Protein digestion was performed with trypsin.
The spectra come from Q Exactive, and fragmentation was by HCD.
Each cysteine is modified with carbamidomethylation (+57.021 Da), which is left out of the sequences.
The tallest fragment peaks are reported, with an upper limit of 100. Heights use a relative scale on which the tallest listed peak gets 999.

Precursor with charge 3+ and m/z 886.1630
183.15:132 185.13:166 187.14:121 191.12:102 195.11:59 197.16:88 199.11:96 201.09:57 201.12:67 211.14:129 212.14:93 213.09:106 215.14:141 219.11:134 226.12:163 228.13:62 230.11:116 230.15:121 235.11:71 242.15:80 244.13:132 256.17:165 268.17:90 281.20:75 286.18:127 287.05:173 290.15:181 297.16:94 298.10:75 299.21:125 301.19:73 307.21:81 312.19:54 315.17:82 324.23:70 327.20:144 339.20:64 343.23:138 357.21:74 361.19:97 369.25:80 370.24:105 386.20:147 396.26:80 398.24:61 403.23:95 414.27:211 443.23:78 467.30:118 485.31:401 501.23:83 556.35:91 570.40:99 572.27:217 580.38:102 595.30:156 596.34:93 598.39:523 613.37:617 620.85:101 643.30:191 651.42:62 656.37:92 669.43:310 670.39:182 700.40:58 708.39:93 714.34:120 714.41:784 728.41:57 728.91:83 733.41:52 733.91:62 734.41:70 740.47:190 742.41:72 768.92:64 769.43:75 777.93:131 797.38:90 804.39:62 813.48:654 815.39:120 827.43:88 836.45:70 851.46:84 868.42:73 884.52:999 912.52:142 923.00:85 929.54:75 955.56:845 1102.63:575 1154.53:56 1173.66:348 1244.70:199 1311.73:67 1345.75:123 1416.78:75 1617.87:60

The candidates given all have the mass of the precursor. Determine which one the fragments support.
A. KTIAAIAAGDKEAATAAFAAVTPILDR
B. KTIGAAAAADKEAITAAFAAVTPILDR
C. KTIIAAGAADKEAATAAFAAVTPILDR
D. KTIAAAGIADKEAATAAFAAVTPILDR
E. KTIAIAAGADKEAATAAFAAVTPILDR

A (KTIAAIAAGDKEAATAAFAAVTPILDR). Tally of matched b and y ions: 26 for A, 18 for B, 22 for C, 24 for D and 24 for E.

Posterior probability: 99%
Ion assignments:
y2: 290.15
y3: 403.23
y5: 613.37
y6: 714.41
y7: 813.48
y8: 884.52
y9: 955.56
y10: 1102.63
y11: 1173.66
y12: 1244.70
y13: 1345.75
y14: 1416.78
b2: 230.15
b3: 343.23
b4: 414.27
b5: 485.31
b6: 598.39
b7: 669.43
b8: 740.47
b10: 912.52
b13²⁺: 620.85
b14: 1311.73
b14²⁺: 656.37
b16²⁺: 742.41
b17²⁺: 777.93
b18²⁺: 851.46
y3-NH3: 386.20
y5-NH3: 596.34
y7-H2O²⁺: 398.24
b2-H2O: 212.14
b4-H2O: 396.26
b5-H2O: 467.30
b6-H2O: 580.38
b7-H2O: 651.42
b16-H2O²⁺: 733.41
b17-H2O²⁺: 768.92
a6: 570.40
int(PI-CO): 183.15
int(IA): 185.13
int(TI-CO): 187.14
int(AF-CO): 191.12
int(TP): 199.11
int(EA): 201.09
int(VT): 201.12
int(PI): 211.14
int(TI): 215.14
int(AF): 219.11
int(AAV): 242.15
int(DK): 244.13
int(IAA): 256.17
int(TIA-H2O): 268.17
int(TIA): 286.18
int(TPI): 312.19
int(AATA): 315.17
int(PIL): 324.23
int(AAIA): 327.20
int(TIAA): 357.21
int(AAFA): 361.19
int(IAAI): 369.25
b16-H2O²⁺ isotope: 733.91
b16-H2O²⁺ 2nd isotope: 734.41
b17-H2O²⁺ isotope: 769.43
Another precursor seems to contribute: HCILAIQPDTEFTPPELDASSFHMGPELCTK (4+, m/z 886.17): b2 298.10, b5 595.30, b6 708.39, y7 804.39, b7 836.45